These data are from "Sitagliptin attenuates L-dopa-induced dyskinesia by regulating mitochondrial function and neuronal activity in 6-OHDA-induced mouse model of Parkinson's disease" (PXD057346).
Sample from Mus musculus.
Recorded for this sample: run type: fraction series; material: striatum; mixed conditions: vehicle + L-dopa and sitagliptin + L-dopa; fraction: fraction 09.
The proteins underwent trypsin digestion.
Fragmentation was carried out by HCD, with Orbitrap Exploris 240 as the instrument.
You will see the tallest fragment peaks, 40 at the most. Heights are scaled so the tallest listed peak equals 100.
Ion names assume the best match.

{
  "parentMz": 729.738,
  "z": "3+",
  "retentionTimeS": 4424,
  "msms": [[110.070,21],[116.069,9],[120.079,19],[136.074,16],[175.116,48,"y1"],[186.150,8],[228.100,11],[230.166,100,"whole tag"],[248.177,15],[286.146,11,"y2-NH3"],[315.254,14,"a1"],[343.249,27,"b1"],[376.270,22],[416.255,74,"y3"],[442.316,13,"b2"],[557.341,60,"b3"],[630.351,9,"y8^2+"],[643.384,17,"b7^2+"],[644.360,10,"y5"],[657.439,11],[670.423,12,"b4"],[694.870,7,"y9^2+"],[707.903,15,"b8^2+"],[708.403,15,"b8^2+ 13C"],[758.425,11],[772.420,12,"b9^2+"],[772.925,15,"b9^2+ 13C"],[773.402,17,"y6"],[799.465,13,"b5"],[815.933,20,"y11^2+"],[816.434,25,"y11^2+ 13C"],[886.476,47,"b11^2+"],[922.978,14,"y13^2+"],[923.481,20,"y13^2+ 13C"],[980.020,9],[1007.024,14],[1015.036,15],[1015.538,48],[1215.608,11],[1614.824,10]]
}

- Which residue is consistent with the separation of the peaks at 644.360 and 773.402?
  A gap of 129.042 fits glutamate (E), residue mass 129.043.

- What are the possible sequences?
  1. (+229.16)-LVDIEEK(+229.16)EELDLQR: 0.99